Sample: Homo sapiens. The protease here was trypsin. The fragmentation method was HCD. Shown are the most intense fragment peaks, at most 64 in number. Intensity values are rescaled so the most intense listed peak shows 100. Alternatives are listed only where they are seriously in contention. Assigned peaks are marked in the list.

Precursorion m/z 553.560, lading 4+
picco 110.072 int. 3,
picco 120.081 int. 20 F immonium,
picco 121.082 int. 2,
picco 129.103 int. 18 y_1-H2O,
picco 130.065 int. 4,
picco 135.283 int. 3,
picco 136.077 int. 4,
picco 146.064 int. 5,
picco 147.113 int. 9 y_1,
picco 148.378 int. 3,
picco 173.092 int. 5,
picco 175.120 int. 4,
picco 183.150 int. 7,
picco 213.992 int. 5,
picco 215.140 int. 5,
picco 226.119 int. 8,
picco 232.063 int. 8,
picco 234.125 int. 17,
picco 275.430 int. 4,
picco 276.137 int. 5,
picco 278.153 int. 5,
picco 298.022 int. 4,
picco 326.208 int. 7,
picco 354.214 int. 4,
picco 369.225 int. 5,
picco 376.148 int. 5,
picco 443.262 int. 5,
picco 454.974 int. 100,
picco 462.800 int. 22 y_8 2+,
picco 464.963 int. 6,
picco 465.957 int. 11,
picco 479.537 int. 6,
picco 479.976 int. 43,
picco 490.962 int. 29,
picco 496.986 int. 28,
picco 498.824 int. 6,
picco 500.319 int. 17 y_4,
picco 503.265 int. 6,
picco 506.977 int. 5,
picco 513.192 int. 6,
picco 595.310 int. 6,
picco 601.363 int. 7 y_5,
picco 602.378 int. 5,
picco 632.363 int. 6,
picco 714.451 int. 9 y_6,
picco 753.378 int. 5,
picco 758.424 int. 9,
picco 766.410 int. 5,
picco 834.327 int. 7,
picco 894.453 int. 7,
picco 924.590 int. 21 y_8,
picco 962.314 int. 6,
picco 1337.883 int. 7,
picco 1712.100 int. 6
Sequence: N[Deamidated]FTKPQDGDVIAPLITPQKK
Reliability: 65%
Not ruled out: NFTKPQ[Deamidated]DGDVIAPLITPQKK, 20%
Positional isomers that this scan does not fully resolve.
Precursor neutral mass: 2210.211 Da